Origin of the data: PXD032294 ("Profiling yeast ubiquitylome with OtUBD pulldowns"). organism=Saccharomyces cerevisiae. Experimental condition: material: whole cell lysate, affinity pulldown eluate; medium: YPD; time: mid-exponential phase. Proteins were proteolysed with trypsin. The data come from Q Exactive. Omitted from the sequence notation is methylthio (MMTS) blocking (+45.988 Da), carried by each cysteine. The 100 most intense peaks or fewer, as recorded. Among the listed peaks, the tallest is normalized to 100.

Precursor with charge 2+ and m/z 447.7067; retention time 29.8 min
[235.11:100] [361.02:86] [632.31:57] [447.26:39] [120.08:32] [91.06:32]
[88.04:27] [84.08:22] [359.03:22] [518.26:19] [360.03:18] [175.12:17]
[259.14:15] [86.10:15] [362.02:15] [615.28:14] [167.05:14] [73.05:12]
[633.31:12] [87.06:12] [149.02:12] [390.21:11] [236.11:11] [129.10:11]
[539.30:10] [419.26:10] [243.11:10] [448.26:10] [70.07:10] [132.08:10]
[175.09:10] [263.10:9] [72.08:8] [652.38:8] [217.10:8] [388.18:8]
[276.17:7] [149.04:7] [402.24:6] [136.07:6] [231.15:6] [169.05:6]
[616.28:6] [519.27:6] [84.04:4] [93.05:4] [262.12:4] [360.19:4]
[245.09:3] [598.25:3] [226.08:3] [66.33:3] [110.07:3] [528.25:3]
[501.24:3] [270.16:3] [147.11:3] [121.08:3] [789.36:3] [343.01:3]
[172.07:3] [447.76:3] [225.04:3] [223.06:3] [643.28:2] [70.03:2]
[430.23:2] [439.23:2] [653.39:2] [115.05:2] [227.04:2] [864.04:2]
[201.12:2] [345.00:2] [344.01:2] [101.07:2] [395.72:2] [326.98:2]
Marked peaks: a2 = 235.11, y5 = 632.31, F immonium = 120.08, a1 = 88.04, y4 = 518.26, y1 = 175.12, y2-NH3 = 259.14, y5-NH3 = 615.28, y5 13C = 633.31, N immonium = 87.06, y3 = 390.21, a2 13C = 236.11, int NQ = 243.11, b2 = 263.10, y2 = 276.17, y5-NH3 13C = 616.28, y4 13C = 519.27, Q-NH3 immonium = 84.04, int FN = 262.12, b2-H2O = 245.09, y4-NH3 = 501.24, F immonium 13C = 121.08, Q immonium = 101.07
Top hit: DFNQNTR [confident]
Modified residues: none
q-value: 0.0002
Taxon: Saccharomyces cerevisiae
Precursor neutral mass: 893.399 Da